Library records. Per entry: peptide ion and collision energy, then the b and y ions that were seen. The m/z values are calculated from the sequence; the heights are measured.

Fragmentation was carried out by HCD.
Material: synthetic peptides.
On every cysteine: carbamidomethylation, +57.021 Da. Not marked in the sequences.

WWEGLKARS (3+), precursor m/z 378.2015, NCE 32
231.145 ... 7 (y4^2)
262.151 ... 10 (y2)
287.687 ... 6 (y5^2)
316.198 ... 24 (y6^2)
333.188 ... 99 (y3)
380.719 ... 18 (y7^2)
461.283 ... 86 (y4)
473.759 ... 25 (y8^2)
574.367 ... 11 (y5)
631.389 ... 100 (y6)
760.431 ... 39 (y7)

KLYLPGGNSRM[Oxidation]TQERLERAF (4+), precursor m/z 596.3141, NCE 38
166.086 ... 47 (y1)
237.123 ... 7 (y2)
242.186 ... 20 (b2)
393.224 ... 17 (y3)
396.230 ... 27 (y6^2)
405.250 ... 10 (b3)
488.254 ... 7 (b13^3)
518.334 ... 17 (b4)
522.267 ... 17 (y4)
524.780 ... 37 (y8^2)
551.942 ... 77 (y13^3)
575.304 ... 13 (y9^2)
622.308 ... 100 (y16^3)
635.351 ... 17 (y5)
660.002 ... 33 (y17^3)
714.357 ... 60 (y18^3)
752.051 ... 33 (y19^3)
770.388 ... 10 (y12^2)
827.410 ... 10 (y13^2)
884.431 ... 13 (y15^2)
932.958 ... 10 (y16^2)

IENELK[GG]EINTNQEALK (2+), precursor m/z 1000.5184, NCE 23
260.197 ... 16 (y2)
331.234 ... 20 (y3)
460.277 ... 12 (y4)
486.219 ... 33 (b4)
588.335 ... 11 (y5)
599.304 ... 33 (b5)
702.378 ... 11 (y6)
757.912 ... 16 (y12^2)
803.426 ... 22 (y7)
822.434 ... 12 (y13^2)
841.441 ... 63 (b6)
870.924 ... 11 (b14^2)
879.455 ... 77 (y14^2)
917.469 ... 100 (y8)
943.976 ... 33 (y15^2)
970.484 ... 36 (b7)
1030.553 ... 51 (y9)
1083.568 ... 55 (b8)
1159.595 ... 95 (y10)
1197.611 ... 20 (b9)
1401.733 ... 55 (y11)
1412.702 ... 13 (b11)
1540.760 ... 11 (b12)

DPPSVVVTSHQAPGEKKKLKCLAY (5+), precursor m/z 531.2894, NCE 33
182.081 ... 100 (y1)
213.087 ... 52 (b2)
253.118 ... 19 (y2)
310.140 ... 12 (b3)
397.172 ... 12 (b4)
478.943 ... 5 (y12^3)
496.240 ... 12 (b5)
512.305 ... 5 (y8^2)
526.233 ... 5 (y4)
576.352 ... 10 (y9^2)
590.994 ... 17 (y15^3)
595.309 ... 17 (b6)
620.005 ... 12 (y16^3)
653.688 ... 29 (y17^3)
669.384 ... 5 (y11^2)
686.710 ... 36 (y18^3)
717.911 ... 17 (y12^2)
719.733 ... 17 (y19^3)
752.756 ... 5 (y20^3)
753.429 ... 19 (y13^2)
767.412 ... 5 (y6)
781.767 ... 12 (y21^3)
817.458 ... 7 (y14^2)
885.988 ... 5 (y15^2)
895.507 ... 5 (y7)
929.504 ... 5 (y16^2)
980.028 ... 7 (y17^2)
1029.562 ... 5 (y18^2)

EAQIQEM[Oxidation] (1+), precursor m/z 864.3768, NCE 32
166.053 ... 50 (y1)
201.087 ... 11 (b2)
295.096 ... 22 (y2)
329.146 ... 100 (b3)
423.154 ... 16 (y3)
442.230 ... 13 (b4)
536.238 ... 14 (y4)